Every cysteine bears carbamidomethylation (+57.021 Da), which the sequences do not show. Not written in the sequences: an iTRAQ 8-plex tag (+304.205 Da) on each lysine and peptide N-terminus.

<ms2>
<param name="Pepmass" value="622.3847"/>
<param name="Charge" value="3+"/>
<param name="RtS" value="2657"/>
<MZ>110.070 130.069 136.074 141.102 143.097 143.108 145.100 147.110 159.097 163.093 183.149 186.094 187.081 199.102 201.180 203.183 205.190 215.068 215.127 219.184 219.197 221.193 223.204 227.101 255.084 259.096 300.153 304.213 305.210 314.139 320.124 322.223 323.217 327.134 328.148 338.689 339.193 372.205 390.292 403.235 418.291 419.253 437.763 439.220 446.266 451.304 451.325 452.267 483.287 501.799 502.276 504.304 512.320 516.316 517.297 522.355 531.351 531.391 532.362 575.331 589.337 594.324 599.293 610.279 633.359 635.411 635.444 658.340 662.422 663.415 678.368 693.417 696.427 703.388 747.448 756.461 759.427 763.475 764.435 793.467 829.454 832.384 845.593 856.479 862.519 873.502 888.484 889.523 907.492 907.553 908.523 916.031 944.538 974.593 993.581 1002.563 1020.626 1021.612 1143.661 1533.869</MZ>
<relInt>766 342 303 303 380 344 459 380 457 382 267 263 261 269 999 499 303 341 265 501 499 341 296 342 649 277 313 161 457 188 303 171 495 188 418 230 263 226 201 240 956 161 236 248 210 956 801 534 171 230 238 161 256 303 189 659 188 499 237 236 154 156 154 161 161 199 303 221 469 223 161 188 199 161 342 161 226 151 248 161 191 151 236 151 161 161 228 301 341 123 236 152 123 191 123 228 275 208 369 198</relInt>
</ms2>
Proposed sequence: LLMTSGLPLIAK 99%
Modified residues: only the fixed ones
Formula: C72[13C]14H153N19[15N]2O21S
Precursor error: -19.2 ppm
Explained intensity: 15%
Stretches of unproven order: S5-L7, P8-L9
Fragment assignments: 451.325 = y1, 522.355 = y2, 635.444 = y3, 845.593 = y5, 418.291 = b1, 531.391 = b2, 662.422 = b3, 763.475 = b4, 1020.626 = b7, 889.523 = b6-H2O

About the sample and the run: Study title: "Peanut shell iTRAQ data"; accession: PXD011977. Source species: Arachis hypogaea. Conditions of this sample: run type: fraction series; material: shell; extract: high-pH reversed-phase peptide fraction; itraq channels: mixed treatment conditions. The digest was prepared with trypsin. Source instrument: TripleTOF 5600.